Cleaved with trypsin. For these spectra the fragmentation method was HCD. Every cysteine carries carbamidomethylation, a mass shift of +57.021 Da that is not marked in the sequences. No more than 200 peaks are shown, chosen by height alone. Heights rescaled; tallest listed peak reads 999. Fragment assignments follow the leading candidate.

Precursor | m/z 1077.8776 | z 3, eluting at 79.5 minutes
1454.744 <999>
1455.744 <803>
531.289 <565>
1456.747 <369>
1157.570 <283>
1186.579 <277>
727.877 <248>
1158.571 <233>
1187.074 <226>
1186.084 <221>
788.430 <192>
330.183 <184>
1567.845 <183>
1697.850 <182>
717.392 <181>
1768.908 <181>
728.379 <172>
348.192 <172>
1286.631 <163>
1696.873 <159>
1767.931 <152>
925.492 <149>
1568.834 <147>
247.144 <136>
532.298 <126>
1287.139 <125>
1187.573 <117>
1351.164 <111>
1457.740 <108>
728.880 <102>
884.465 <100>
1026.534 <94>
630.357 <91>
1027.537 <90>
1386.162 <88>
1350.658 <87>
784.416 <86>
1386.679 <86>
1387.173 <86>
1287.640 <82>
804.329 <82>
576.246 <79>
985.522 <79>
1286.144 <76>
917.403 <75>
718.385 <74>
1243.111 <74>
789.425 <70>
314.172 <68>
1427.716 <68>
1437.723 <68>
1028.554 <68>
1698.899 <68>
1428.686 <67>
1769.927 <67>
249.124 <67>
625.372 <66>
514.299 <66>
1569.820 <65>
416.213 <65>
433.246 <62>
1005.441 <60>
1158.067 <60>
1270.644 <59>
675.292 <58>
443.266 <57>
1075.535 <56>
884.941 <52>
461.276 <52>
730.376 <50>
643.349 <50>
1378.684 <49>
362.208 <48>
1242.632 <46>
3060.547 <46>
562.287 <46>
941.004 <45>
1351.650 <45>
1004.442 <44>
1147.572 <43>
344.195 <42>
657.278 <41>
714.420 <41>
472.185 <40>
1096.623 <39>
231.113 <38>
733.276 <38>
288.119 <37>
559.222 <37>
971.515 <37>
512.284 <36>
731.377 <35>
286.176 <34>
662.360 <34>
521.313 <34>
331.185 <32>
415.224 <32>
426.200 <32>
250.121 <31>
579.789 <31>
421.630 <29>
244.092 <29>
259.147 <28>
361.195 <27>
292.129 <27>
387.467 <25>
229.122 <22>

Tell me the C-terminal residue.
Arginine [R].

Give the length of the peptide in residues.
Residue count: 31.

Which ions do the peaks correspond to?
531.289 y(5) | 630.357 y(6) +V | 717.392 y(7) +S | 788.430 y(8) +A | 925.492 y(9) +H | 1026.534 y(10) +T | 1157.570 y(11) +M | 1270.644 y(12) +I | 1454.744 y(14) +PS | 727.877 y(14)(2+) | 1567.845 y(15) +L | 784.416 y(15)(2+) | 1696.873 y(16) +E | 1767.931 y(17) +A | 884.465 y(17)(2+) | 941.004 y(18)(2+) +L | 1186.084 y(23)(2+) | 1242.632 y(24)(2+) +L | 1286.144 y(25)(2+) +S | 1350.658 y(26)(2+) +E | 1386.162 y(27)(2+) +A | 247.144 b(2) +VF | 348.192 b(3) +T | 461.276 b(4) +L | 1437.723 y(14)-NH3 | 330.183 b(3)-H2O | 443.266 b(4)-H2O | 514.299 b(5)-H2O | 643.349 b(6)-H2O | 730.376 b(7)-H2O | 231.113 int. FT-H2O | 249.124 int. FT | 286.176 int. TLA | 288.119 int. AES | 314.172 int. LAE | 344.195 int. FTL-H2O | 362.208 int. FTL | 433.246 int. FTLA | 331.185 b(3)-H2O M+1 | 728.379 y(14)(2+) M+1 | 728.880 y(14)(2+) M+2 | 731.377 b(7)-H2O M+1 | 1027.537 y(10) M+1 | 1158.571 y(11) M+1 | 1186.579 y(23)(2+) M+1 | 1187.074 y(23)(2+) M+2 | 1187.573 y(23)(2+) M+3 | 1351.164 y(26)(2+) M+1 | 1455.744 y(14) M+1 | 1456.747 y(14) M+2 | 1457.740 y(14) M+3

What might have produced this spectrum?
VFTLAESLGGCESLAELPSIMTHASVPSATR, probability 99%

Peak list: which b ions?
b2, b3 and b4.